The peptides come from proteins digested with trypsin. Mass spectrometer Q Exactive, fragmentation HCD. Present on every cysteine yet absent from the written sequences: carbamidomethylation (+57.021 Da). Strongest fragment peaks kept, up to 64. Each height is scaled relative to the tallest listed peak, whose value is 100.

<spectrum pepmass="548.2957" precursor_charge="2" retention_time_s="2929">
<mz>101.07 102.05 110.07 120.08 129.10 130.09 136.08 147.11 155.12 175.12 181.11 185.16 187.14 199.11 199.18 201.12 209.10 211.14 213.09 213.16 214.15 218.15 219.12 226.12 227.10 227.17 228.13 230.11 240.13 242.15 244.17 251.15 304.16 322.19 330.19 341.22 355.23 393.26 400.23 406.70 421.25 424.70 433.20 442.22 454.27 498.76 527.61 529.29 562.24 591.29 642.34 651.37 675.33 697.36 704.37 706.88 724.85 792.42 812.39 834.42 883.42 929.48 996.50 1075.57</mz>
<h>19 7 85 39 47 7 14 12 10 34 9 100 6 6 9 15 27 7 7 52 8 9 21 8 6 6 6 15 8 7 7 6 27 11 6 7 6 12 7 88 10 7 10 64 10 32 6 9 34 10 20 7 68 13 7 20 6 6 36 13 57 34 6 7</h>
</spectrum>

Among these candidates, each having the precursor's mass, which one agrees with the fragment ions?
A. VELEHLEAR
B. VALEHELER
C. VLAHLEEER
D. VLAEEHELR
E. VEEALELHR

Result: C, VLAHLEEER. b and y ions matched to peaks: 3 for A, 7 for B, 14 for C, 8 for D and 3 for E.

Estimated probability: 0.99
Ions assigned: 102.05 (imm E) | 110.07 (imm H) | 175.12 (y1) | 181.11 (AH-CO internal) | 185.16 (a2) | 209.10 (AH internal) | 213.16 (b2) | 251.15 (HL internal) | 304.16 (y2) | 322.19 (LAH internal) | 393.26 (a4) | 406.70 (y6++) | 421.25 (b4) | 433.20 (y3) | 442.22 (y7++) | 498.76 (y8++) | 562.24 (y4) | 675.33 (y5) | 792.42 (b7) | 812.39 (y6) | 883.42 (y7) | 996.50 (y8)